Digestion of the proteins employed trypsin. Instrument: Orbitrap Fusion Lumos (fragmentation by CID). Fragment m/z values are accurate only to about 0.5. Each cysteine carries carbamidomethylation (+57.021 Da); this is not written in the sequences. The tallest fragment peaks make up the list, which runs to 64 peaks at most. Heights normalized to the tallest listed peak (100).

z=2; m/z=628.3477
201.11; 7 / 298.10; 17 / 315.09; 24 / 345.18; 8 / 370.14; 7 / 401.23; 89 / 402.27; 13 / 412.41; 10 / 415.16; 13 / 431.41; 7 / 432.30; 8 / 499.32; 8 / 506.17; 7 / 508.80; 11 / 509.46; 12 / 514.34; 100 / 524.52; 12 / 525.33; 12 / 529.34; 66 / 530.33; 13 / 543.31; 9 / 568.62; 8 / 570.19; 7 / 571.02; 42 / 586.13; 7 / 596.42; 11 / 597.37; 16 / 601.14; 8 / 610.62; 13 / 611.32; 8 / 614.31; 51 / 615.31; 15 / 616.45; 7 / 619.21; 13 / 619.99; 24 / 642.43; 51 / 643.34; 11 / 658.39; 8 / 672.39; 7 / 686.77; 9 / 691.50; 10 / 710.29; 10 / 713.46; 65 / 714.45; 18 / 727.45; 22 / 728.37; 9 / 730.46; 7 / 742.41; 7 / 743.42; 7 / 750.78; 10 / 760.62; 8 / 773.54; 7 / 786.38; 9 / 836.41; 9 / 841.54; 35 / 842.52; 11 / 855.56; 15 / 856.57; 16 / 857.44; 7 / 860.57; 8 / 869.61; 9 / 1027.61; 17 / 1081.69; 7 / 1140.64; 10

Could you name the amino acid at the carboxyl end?
R (arginine).

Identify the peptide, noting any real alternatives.
DIWQAIKPER
Assignment confidence: very high, 99%

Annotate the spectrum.
- 201.11: a2
- 401.23: y3
- 402.27: y3 isotope
- 415.16: b3
- 514.34: y8++
- 525.33: b4-H2O
- 529.34: y4
- 530.33: y4 isotope
- 543.31: b4
- 571.02: y9++
- 596.42: b5-H2O
- 597.37: b5-NH3
- 614.31: b5
- 615.31: b5 isotope
- 642.43: y5
- 643.34: y5 isotope
- 710.29: b6-NH3
- 713.46: y6
- 714.45: y6 isotope
- 727.45: b6
- 728.37: b6 isotope
- 841.54: y7
- 842.52: y7 isotope
- 855.56: b7
- 1027.61: y8
- 1081.69: b9
- 1140.64: y9

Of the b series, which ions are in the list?
b3, b4, b5, b6, b7 and b9.

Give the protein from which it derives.
DUF3097 domain-containing protein (L860_05035, A0A9X5LUI1), residues 202 to 211.

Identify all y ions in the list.
y3, y4, y5, y6, y7, y8 and y9.